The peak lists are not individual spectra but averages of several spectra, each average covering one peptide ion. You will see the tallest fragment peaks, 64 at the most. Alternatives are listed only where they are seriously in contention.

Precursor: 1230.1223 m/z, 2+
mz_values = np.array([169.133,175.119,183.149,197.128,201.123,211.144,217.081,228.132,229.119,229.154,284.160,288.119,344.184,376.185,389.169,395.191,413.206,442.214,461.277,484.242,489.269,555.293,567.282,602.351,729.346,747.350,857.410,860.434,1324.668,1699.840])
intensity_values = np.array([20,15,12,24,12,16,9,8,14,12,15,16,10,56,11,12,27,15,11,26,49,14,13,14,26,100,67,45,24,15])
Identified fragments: y8 at 747.35, b2 at 229.12, b3 at 376.19, b4 at 489.27, b5 at 602.35, b7 at 860.43, y8-18 at 729.35, a2 at 201.12, a4 at 461.28, int. PV-28 at 169.13, int. LP-28 at 183.15, int. PV at 197.13, int. LP at 211.14, int. SE at 217.08, int. PVS at 284.16, int. SEA at 288.12, int. SEAT at 389.17, int. PVSE at 413.21, int. PMAAA at 442.21, int. PVSEA at 484.24, int. PMAAAI at 555.29
Rank 1: EVFLIEEPMAAAIGAGLPVSEATGS
Confidence: fairly high
PTMs: none
Elemental formula: C109H175N25O37S
Matched intensity: 75%
Backbone bonds with an ion: 6 of 24

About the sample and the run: The sample under study is from Escherichia coli. Frag. method: HCD.